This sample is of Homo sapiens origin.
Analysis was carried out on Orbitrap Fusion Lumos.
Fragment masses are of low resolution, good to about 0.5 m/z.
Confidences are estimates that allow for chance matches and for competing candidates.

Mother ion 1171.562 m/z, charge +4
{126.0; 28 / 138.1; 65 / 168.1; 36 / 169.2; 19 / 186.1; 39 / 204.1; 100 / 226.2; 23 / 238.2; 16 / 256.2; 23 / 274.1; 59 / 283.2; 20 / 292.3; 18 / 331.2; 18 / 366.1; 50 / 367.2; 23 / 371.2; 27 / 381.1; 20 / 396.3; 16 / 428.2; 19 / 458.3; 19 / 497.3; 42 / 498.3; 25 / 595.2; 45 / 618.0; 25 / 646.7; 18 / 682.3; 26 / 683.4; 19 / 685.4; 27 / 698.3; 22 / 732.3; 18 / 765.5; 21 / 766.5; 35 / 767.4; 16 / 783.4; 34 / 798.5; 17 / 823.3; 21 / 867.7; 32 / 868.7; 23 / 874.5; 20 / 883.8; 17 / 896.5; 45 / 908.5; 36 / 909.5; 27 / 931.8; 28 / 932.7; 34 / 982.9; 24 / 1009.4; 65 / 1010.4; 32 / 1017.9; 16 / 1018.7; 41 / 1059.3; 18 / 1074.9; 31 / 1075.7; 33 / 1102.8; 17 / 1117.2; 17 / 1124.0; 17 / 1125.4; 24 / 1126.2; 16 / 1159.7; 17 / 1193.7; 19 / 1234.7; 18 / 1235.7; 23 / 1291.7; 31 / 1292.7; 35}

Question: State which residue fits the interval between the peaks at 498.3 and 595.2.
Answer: Gap 96.9: proline (P), residue mass 97.1.

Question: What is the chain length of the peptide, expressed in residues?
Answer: It has 45 residues.

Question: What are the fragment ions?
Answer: 896.5: y8, 595.2: y5, 497.3: y5-H3PO4, 908.5: b7, 783.4: y7, 867.7: b15++, 1074.9: b19++, 1291.7: y12, 685.4: y7-H3PO4, 909.5: b7 13C, 682.3: y6, 498.3: y4, 618.0: y11++, 698.3: b5, 1193.7: y12-H3PO4, 646.7: y12++, 1234.7: y11, 331.2: y3, 1102.8: y22++, 396.3: a3

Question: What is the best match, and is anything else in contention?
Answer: FFEHHPIPQEEASLAETALTSGSSPSAPASDSIGPQILTSPS[Phospho]PSK (95%)

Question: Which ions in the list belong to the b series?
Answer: b5, b7, b15 and b19.